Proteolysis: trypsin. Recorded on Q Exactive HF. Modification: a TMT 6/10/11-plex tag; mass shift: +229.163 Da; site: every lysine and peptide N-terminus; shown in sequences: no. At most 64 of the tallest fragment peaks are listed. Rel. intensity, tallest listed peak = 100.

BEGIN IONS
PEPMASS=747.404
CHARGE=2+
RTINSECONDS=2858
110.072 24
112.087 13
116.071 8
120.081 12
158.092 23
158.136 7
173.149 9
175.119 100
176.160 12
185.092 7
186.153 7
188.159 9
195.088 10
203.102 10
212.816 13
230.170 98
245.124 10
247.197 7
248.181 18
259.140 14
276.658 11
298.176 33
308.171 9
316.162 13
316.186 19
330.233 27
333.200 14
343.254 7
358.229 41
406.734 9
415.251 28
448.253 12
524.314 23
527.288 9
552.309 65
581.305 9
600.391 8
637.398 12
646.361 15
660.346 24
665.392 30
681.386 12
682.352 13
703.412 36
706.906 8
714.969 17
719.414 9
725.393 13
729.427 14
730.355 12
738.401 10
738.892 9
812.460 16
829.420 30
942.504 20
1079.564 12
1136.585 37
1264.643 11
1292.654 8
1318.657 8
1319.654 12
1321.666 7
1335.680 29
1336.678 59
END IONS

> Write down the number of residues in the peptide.
11 residues.

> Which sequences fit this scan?
QGHIFTTGFTR (very strong)

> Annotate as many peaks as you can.
y1 = 175.12; y5 = 581.31; y6 = 682.35; y7 = 829.42; y8 = 942.50; y9 = 1079.56; y10 = 1136.59; b1 = 358.23; b2 = 415.25; b3 = 552.31; b4 = 665.39; b5 = 812.46; b5(2+) = 406.73; b10(2+) = 660.35; y1-NH3 = 158.09; y2-NH3 = 259.14; b6-H2O(2+) = 448.25; b8-H2O(2+) = 527.29; a1 = 330.23; a3 = 524.31; a4 = 637.40; p-H2O(2+) = 738.40; p-NH3(2+) = 738.89; internal TT-H2O = 185.09; internal GH = 195.09; internal TT = 203.10; internal GHI = 308.17; immonium H = 110.07; immonium R-NH3 = 112.09; immonium F = 120.08; whole tag = 230.17